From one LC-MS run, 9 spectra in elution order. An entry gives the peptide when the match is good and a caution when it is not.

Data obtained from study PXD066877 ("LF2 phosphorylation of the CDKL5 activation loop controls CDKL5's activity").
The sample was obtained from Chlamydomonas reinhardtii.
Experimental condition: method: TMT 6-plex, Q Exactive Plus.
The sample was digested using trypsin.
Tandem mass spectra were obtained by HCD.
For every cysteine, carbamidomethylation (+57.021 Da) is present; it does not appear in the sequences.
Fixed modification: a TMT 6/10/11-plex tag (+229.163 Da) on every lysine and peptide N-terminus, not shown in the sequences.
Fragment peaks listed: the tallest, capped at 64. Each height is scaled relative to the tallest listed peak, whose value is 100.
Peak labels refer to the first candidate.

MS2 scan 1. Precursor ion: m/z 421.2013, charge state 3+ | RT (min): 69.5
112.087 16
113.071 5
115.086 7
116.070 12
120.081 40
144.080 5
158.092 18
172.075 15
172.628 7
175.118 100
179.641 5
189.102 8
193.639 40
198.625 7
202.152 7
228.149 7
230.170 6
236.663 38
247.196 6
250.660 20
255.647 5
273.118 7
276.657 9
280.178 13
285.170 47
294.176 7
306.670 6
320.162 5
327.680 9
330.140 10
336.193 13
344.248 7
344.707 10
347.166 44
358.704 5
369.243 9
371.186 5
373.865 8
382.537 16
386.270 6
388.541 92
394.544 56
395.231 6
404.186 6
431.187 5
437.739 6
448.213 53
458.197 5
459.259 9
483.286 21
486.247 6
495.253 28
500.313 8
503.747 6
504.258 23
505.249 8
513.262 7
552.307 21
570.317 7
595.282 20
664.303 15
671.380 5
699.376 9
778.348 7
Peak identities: y1 at 175.118; y3 at 347.166; y4 at 448.213; y5 at 595.282; b1 at 386.270; b1++ at 193.639; b2 at 500.313; b2++ at 250.660; y1-NH3 at 158.092; y2-NH3 at 273.118; y3-NH3 at 330.140; y4-NH3 at 431.187; y6-H3PO4 at 664.303; y7-H3PO4 at 778.348; b2-NH3 at 483.286; b3-H3PO4++ at 285.170; b4-H3PO4++ at 358.704; b6-H3PO4++ at 437.739; b7-H3PO4++ at 495.253; p-H3PO4+++ at 388.541; immonium R-NH3 at 112.087; immonium F at 120.081; intact tag at 230.170
Proposed peptide: RNS(ph)FTGDR (confident, 99%)
Calculated mass: 1260.5815 Da
Share of listed intensity explained: 59%
Measured neutral mass: 1260.582 Da

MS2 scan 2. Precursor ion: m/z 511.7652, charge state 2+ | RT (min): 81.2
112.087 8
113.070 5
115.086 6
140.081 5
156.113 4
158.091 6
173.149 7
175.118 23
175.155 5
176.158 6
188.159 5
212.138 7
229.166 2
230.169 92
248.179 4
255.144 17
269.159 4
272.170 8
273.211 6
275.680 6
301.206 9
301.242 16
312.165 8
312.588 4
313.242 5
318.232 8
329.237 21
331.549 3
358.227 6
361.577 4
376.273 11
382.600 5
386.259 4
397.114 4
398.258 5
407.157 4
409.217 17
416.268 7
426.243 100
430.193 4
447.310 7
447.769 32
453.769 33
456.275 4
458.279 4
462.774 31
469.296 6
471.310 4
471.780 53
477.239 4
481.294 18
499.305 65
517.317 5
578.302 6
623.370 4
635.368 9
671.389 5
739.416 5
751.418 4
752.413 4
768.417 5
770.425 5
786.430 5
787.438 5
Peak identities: y1 at 175.118; y2 at 272.170; y4 at 426.243; b1 at 329.237; b2 at 416.268; y1-NH3 at 158.091; y2-NH3 at 255.144; y3-NH3 at 312.165; y4-NH3 at 409.217; b2-H2O at 398.258; b3-H3PO4 at 499.305; a1 at 301.242; p-H3PO4++ at 462.774; immonium R-NH3 at 112.087; intact tag at 230.169
Proposed peptide: VST(ph)PGPR (possible, 50%) or VS(ph)TPGPR (possible, 50%)
Positional isomers that this scan does not fully resolve.
Measured neutral mass: 1021.516 Da

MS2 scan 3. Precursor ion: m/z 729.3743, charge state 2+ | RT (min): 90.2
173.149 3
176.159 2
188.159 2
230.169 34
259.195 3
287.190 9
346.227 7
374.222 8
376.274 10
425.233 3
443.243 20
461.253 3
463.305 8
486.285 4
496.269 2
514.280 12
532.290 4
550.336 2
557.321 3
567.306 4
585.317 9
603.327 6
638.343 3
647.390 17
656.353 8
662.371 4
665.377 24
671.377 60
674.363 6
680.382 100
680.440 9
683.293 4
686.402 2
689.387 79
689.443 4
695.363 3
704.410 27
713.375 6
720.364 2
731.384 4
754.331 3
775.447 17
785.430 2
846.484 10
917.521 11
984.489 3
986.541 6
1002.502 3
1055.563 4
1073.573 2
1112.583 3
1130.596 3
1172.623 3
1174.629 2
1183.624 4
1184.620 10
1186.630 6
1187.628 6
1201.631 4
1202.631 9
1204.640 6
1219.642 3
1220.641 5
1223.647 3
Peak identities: y1 at 376.274; y2 at 463.305; y3 at 550.336; y4 at 647.390; y5 at 704.410; y6 at 775.447; y7 at 846.484; y8 at 917.521; b1 at 287.190; b2 at 374.222; b5 at 683.293; b6 at 754.331; y5-H2O at 686.402; y9-H3PO4 at 986.541; y10-H3PO4 at 1073.573; b3-H3PO4 at 443.243; b4-H3PO4 at 514.280; b5-H3PO4 at 585.317; b6-H3PO4 at 656.353; b7-H3PO4 at 713.375; b10-H3PO4 at 984.489; a1 at 259.195; a2 at 346.227; p-H3PO4++ at 680.382; p-H2O++ at 720.364; intact tag at 230.169
Proposed peptide: GSS(ph)AAAGPSSK (confident, 99%)
Calculated mass: 1456.7329 Da
Share of listed intensity explained: 52%
Measured neutral mass: 1456.734 Da

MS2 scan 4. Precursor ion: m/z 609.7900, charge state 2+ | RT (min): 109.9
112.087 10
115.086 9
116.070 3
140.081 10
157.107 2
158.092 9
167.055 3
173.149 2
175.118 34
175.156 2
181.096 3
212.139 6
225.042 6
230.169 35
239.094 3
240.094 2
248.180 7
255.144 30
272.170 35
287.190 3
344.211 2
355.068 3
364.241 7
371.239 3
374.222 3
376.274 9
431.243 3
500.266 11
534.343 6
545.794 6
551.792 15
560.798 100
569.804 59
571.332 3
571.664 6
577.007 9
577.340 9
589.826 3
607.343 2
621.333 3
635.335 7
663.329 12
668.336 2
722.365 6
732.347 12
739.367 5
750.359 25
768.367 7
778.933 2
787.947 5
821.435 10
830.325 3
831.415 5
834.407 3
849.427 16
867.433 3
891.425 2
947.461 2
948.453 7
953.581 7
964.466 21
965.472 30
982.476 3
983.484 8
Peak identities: y1 at 175.118; y2 at 272.170; y3 at 371.239; y5 at 621.333; b1 at 287.190; b2 at 374.222; b3 at 431.243; y1-H2O at 157.107; y1-NH3 at 158.092; y2-NH3 at 255.144; y8-H3PO4 at 834.407; b4-H3PO4 at 500.266; b5-H3PO4 at 663.329; b6-H3PO4 at 750.359; b6-H2O at 830.325; b7-H3PO4 at 849.427; p-H3PO4++ at 560.798; immonium R-NH3 at 112.087; intact tag at 230.169
Proposed peptide: GSGS(ph)YSVPR (confident, 99%)
Calculated mass: 1217.5645 Da
Share of listed intensity explained: 50%
Measured neutral mass: 1217.565 Da

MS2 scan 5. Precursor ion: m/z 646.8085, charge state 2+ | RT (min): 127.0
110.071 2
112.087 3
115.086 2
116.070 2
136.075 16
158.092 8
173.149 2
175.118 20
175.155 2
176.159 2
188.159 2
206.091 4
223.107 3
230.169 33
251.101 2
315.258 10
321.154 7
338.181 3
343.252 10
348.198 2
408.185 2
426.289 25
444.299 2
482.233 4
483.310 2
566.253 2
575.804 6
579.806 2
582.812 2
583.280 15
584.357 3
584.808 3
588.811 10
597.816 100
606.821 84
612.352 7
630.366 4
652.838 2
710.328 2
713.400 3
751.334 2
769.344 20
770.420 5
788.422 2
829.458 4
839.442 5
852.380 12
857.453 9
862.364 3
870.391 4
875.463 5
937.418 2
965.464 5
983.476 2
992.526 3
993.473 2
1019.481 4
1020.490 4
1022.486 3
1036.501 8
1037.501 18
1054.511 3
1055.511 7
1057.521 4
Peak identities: y1 at 175.118; y2 at 338.181; y4 at 482.233; y5 at 583.280; y7 at 769.344; b1 at 343.252; b4 at 710.328; y1-NH3 at 158.092; y2-NH3 at 321.154; y3-NH3 at 408.185; y5-NH3 at 566.253; y7-H2O at 751.334; y8-H3PO4 at 852.380; b2-H3PO4 at 426.289; b3-H3PO4 at 483.310; b4-H3PO4 at 612.352; b5-H3PO4 at 713.400; b6-H3PO4 at 770.420; b7-H3PO4 at 857.453; b7-H2O at 937.418; a1 at 315.258; p-H3PO4++ at 597.816; int. SY-CO at 223.107; int. SY at 251.101; immonium R-NH3 at 112.087; immonium Y at 136.075; intact tag at 230.169
Proposed peptide: LT(ph)GETGSYR (confident, 99%)
Calculated mass: 1291.6012 Da
Share of listed intensity explained: 60%
Measured neutral mass: 1291.602 Da

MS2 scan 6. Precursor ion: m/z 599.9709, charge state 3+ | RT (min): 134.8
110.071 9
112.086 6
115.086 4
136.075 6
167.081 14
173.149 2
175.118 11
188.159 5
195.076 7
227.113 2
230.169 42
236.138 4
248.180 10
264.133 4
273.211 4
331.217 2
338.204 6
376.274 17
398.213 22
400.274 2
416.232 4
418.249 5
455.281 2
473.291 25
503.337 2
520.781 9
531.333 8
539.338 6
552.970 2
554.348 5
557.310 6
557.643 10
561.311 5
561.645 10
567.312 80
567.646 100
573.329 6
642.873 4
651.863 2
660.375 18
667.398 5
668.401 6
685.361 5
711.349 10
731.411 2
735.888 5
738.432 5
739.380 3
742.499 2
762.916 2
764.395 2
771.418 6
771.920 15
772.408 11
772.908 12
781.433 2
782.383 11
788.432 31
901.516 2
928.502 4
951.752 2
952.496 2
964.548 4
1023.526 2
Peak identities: y1 at 175.118; b1 at 331.217; b2 at 418.249; b3 at 531.333; b4 at 660.375; b5 at 731.411; b6 at 788.432; b7 at 901.516; b11++ at 651.863; y4-H3PO4 at 398.213; y11-H3PO4++ at 520.781; y14-H3PO4++ at 685.361; a3 at 503.337; p-H3PO4+++ at 567.312; immonium R-NH3 at 112.086; intact tag at 230.169; p-H3PO4+++ iso1 at 567.646
Proposed peptide: TSLEAGLASSRPGS(ph)R (likely, 80%) or TSLEAGLASS(ph)RPGSR (unlikely, 10%) or TSLEAGLAS(ph)SRPGSR (unlikely, 10%)
Positional isomers that this scan does not fully resolve.
Measured neutral mass: 1796.891 Da

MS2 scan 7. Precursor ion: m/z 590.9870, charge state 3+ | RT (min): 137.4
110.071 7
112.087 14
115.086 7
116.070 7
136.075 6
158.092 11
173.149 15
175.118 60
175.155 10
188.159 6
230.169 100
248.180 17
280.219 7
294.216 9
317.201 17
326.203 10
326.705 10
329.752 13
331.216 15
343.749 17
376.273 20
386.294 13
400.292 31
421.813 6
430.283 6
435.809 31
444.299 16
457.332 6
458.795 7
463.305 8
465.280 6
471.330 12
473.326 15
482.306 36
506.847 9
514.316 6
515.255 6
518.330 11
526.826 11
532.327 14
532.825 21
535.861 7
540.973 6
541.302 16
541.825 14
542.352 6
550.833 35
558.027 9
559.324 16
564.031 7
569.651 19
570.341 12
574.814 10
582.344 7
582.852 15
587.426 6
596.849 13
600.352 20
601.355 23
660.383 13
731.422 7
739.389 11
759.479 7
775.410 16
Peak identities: y1 at 175.118; b1 at 331.216; b2 at 444.299; b3 at 559.324; b4++ at 458.795; b5++ at 532.327; b6++ at 596.849; y1-NH3 at 158.092; y4-CH4SO at 515.255; p-CH4SO+++ at 569.651; immonium R-NH3 at 112.087; intact tag at 230.169
Proposed peptide: TLDKFEM(ox)QER (confident, 99%)
Calculated mass: 1769.9388 Da
Share of listed intensity explained: 31%
Measured neutral mass: 1769.939 Da

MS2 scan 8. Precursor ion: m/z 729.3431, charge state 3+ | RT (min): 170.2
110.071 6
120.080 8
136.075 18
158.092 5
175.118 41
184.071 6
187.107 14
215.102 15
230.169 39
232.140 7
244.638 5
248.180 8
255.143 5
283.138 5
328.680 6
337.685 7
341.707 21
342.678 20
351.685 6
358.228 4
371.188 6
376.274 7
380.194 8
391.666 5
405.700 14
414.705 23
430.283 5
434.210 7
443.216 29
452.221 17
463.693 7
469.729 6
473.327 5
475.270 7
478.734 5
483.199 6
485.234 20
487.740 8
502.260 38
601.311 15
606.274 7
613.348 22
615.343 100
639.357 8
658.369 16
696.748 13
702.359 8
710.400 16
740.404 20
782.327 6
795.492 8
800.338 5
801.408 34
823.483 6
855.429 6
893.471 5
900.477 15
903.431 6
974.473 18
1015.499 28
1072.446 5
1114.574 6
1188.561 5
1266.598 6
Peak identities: y1 at 175.118; y4 at 502.260; y5 at 615.343; y7 at 801.408; y8 at 900.477; y9 at 1015.499; y10 at 1114.574; b3 at 475.270; b6 at 800.338; b10 at 1072.446; y1-NH3 at 158.092; y4-NH3 at 485.234; b5-H3PO4 at 601.311; b6-H3PO4 at 702.359; b6-H2O at 782.327; b9-H3PO4 at 903.431; b10-H3PO4 at 974.473; b12-H3PO4 at 1188.561; int. VD-CO at 187.107; int. VD at 215.102; intact tag at 230.169
Proposed peptide: STGS(ph)GTGSGAVDVADLPTER (probable, 85%) or S(ph)TGSGTGSGAVDVADLPTER (unlikely, 5%)
Positional isomers that this scan does not fully resolve.
Calculated mass: 2185.0103 Da
Share of listed intensity explained: 50%
Measured neutral mass: 2185.007 Da

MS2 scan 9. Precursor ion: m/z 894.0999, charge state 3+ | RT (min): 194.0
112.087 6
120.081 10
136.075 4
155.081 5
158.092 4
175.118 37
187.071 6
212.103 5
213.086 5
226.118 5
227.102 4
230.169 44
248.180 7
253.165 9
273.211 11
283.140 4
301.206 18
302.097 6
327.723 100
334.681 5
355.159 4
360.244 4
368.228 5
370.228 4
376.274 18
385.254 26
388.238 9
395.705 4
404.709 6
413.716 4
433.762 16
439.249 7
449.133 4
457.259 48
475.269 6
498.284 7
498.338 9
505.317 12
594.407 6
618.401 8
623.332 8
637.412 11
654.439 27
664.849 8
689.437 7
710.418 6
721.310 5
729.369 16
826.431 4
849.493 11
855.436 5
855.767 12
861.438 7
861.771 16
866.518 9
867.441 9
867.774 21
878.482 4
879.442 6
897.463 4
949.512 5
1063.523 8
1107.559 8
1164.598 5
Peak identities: y1 at 175.118; y3 at 385.254; y5 at 654.439; y5++ at 327.723; y7 at 866.518; y7++ at 433.762; y8++ at 498.284; y11++ at 664.849; y12++ at 729.369; y20++ at 1063.523; b1 at 301.206; b2 at 388.238; y1-NH3 at 158.092; y3-NH3 at 368.228; y5-NH3 at 637.412; y7-NH3 at 849.493; y10-NH3 at 1164.598; b2-H2O at 370.228; b3-H3PO4 at 457.259; b9-H3PO4 at 897.463; a1 at 273.211; a2 at 360.244; p-H3PO4+++ at 861.438; int. PG at 155.081; int. GE at 187.071; int. PGG at 212.103; int. PD at 213.086; int. EP at 227.102; int. PGGA at 283.140; immonium R-NH3 at 112.087; immonium F at 120.081; intact tag at 230.169; p-H3PO4+++ iso1 at 861.771
Proposed peptide: ASS(ph)PGGASALDEFGEEPDIRPLR (probable, 90%)
Calculated mass: 2679.2744 Da
Share of listed intensity explained: 69%
Measured neutral mass: 2679.278 Da